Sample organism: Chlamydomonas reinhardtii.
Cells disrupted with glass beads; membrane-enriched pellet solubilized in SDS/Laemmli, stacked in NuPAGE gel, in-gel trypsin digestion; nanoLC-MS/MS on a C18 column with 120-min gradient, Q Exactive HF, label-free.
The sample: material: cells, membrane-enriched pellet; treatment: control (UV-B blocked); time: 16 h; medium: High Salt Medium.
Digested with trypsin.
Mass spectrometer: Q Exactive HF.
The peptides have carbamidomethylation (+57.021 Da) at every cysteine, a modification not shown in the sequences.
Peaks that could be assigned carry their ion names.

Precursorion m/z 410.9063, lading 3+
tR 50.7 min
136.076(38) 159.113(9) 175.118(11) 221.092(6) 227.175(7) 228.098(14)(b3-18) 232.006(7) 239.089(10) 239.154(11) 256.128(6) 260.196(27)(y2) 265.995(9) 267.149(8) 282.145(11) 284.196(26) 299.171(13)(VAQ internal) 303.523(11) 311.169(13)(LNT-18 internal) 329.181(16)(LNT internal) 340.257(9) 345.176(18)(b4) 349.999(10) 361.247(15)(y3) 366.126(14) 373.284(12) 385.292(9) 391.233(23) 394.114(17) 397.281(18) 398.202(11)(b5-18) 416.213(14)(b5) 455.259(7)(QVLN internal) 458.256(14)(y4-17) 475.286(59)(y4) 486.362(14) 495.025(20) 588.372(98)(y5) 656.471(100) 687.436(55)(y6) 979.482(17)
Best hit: ASSVAQVLNTLK
Certainty: 99%
Molecular formula: C53H95N15O18
Monoisotopic mass: 1229.6980 Da
Mass error: -0.7 ppm
Share of listed intensity explained: 46%
Bond coverage: 7 of 11
Protein: ATP synthase subunit alpha, chloroplastic (atpA, P26526)
Protein's organism: Chlamydomonas reinhardtii
Stretches of unproven order: A1-V4, L11-K12